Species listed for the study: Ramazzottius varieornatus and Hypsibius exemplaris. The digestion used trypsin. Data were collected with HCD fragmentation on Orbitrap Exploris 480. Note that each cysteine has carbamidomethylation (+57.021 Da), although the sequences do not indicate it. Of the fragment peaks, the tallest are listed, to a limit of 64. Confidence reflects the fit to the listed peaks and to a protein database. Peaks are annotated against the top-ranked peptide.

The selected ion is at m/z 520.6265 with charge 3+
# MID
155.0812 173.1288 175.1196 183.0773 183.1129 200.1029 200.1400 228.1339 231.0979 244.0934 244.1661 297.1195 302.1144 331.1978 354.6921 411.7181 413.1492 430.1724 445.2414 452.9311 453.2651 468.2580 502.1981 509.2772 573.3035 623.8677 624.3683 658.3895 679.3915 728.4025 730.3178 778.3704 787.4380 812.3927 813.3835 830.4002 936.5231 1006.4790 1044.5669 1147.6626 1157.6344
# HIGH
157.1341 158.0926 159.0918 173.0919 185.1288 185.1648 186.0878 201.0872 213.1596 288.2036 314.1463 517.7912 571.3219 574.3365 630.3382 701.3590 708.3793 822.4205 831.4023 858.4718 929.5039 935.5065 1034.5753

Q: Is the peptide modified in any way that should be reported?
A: Nope.

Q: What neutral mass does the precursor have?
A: With 1.00728 as the proton mass, (m/z − 1.00728) × 3 = 1558.858 Da.

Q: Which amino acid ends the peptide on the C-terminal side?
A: R (arginine).

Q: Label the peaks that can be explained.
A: 175.1196 = y1, 288.2036 = y2, 571.3219 = y5, 708.3793 = y6, 354.6921 = y6(2+), 822.4205 = y7, 411.7181 = y7(2+), 935.5065 = y8, 468.2580 = y8(2+), 1034.5753 = y9, 517.7912 = y9(2+), 1147.6626 = y10, 574.3365 = y10(2+), 623.8677 = y11(2+), 186.0878 = b2, 314.1463 = b3, 297.1195 = b3-NH3, 509.2772 = b5-NH3, 158.0926 = a2, 624.3683 = y11(2+) M+1

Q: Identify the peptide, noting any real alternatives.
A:
1. NAQVIVLNHPGEIR (very high, 99%)

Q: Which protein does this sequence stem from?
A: Elongation factor 1-alpha (BV898_03848, A0A1W0X4M3, Hypsibius exemplaris), residues 341 to 354.

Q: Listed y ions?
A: y1, y2, y5, y6, y7, y8, y9, y10 and y11.